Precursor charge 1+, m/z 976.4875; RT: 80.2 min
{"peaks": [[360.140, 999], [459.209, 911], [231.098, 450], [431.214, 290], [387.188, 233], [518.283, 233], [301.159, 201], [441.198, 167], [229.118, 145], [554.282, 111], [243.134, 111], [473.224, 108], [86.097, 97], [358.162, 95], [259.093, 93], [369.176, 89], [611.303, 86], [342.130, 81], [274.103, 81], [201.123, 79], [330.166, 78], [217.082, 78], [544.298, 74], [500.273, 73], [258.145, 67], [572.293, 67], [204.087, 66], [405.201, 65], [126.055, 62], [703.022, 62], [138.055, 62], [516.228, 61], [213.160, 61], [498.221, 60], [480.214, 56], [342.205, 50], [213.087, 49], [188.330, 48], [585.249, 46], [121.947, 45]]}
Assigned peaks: y4 = 405.201, y5 +I = 518.283, b2 +TE = 231.098, b3 +E = 360.140, b4 +V = 459.209, b5 +I = 572.293, y2-H2O = 243.134, y3-H2O = 330.166, y4-H2O = 387.188, y5-H2O = 500.273, b4-H2O = 441.198, b5-H2O = 554.282, b6-H2O = 611.303, a4 = 431.214, a5 = 544.298, internal-EV-CO = 201.123, internal-VI = 213.160, internal-SE = 217.082, internal-EV = 229.118, internal-IGS = 258.145, internal-EE = 259.093, internal-GSE = 274.103, internal-EVI = 342.205, internal-EEV = 358.162, imm. L/I = 86.097
Suggested sequence: TEEVIGSEL - very high
Modifications: none
Formula: C41H69N9O18
Calculated mass: 975.4761 Da
Explained intensity: 81%
Neutral mass: 975.480 Da
Residues whose order the peaks leave open: T1-E2, G6-L9

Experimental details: Sample source (organism): Homo sapiens. Recorded for this sample: strain: HAP1; material: cultured cells; extract: HLA class I immunopeptides (W6/32 immunoprecipitation). The peptides went into the measurement without being digested by a protease. Note that the data were acquired on Q Exactive HF with HCD fragmentation.